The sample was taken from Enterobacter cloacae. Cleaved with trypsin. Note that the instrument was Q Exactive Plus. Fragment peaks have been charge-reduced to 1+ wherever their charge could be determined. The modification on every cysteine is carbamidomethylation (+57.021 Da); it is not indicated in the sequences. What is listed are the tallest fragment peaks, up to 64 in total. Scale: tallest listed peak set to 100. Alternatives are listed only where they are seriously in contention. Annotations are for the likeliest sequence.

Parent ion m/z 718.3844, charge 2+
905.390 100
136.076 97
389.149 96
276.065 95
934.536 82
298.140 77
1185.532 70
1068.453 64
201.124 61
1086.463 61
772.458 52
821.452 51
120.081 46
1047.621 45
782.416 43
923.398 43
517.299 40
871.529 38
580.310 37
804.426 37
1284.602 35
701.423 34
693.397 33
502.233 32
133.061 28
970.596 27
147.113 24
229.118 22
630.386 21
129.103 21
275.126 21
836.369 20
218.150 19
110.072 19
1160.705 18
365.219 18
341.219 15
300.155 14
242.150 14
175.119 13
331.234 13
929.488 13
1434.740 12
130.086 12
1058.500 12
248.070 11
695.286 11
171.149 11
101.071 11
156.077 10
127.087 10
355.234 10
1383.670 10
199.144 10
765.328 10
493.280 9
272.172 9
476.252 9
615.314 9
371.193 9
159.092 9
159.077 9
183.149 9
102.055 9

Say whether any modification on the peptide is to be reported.
No, there is none to report.

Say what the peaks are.
101.071: imm Q, 120.081: imm F, 129.103: y1-H2O, 130.086: y1-NH3, 147.113: y1, 201.124: y2-NH3, 218.150: y2, 248.070: a2, 276.065: b2, 355.234: internal-LIQ, 365.219: y3, 389.149: b3, 476.252: y4-NH3, 493.280: y4, 502.233: b4, 580.310: y5, 615.314: b5, 693.397: y6, 804.426: y7-NH3, 821.452: y7, 934.536: y8, 1047.621: y9, 1160.705: y10

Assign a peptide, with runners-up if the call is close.
DCLLIQLSQFAK - secure